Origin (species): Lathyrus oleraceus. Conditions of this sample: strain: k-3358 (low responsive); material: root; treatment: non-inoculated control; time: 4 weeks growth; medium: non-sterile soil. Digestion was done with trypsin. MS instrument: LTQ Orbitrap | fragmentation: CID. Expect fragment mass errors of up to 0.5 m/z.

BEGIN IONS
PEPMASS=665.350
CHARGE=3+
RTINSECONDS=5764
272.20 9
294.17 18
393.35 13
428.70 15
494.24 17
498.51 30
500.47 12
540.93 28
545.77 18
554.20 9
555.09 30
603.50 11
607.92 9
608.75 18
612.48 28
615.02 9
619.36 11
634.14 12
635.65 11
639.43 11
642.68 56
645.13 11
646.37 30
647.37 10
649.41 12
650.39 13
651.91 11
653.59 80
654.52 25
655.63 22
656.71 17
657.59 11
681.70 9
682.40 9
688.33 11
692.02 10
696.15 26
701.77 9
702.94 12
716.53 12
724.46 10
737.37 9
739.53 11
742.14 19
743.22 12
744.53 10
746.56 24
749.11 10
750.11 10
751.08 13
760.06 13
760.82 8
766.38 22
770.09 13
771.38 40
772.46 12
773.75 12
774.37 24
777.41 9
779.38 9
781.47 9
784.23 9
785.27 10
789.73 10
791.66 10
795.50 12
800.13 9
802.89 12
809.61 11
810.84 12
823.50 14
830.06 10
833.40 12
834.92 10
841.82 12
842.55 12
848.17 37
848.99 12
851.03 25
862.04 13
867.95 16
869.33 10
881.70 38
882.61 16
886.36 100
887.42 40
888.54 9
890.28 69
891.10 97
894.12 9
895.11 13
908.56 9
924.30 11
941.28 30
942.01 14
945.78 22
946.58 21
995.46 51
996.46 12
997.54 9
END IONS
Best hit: ITYKLFGGDIDNYTVFK
Chance of being right: 99%
Chemical formula: C95H140N20O27 | Share of listed intensity explained: 30% | Neutral mass: 1993.028 Da | Order not shown by the fragments: Y3-L5, G8-D9, N12-Y13, T14-V15, F16-K17
Fragment assignments: 294.17 [y2]; 494.24 [y4]; 498.51 [b9^2]; 500.47 [y8^2]; 612.48 [b11^2]; 615.02 [y11^2]; 619.36 [b5]; 688.33 [y12^2]; 751.08 [b13^2]; 766.38 [b6]; 771.38 [y6]; 772.46 [y6 M+1]; 823.50 [b7]; 851.03 [b15^2]; 886.36 [y7]; 887.42 [y7 M+1]; 890.28 [y15^2]; 941.28 [y16^2]; 995.46 [b9]; 996.46 [b9 M+1]